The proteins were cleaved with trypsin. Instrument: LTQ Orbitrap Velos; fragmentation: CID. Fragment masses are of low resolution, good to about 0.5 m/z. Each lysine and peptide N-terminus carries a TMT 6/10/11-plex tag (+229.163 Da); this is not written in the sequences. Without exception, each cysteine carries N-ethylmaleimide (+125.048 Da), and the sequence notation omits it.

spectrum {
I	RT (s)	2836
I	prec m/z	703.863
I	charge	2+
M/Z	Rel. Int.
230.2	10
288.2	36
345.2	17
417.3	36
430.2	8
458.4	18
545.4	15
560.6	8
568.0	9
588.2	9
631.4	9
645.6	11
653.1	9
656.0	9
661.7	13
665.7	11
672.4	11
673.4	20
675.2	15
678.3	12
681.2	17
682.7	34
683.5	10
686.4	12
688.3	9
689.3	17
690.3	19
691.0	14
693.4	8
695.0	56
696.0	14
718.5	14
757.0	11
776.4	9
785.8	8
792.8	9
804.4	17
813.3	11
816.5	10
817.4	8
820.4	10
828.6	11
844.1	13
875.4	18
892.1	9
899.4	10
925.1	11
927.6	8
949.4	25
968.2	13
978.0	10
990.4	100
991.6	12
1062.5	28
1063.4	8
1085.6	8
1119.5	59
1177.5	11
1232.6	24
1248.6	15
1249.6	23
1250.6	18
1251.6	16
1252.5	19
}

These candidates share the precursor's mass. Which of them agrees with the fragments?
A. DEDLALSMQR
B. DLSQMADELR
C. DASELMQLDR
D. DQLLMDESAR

B

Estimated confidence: 99%
Fragment matches:
mz,ion
288.2,y2
417.3,y3
949.4,y8
1062.5,y9
345.2,b1
458.4,b2
545.4,b3
673.4,b4
804.4,b5
875.4,b6
990.4,b7
1119.5,b8
1232.6,b9
430.2,a2
776.4,a5
695.0,parent-H2O^2
991.6,b7 13C
1063.4,y9 13C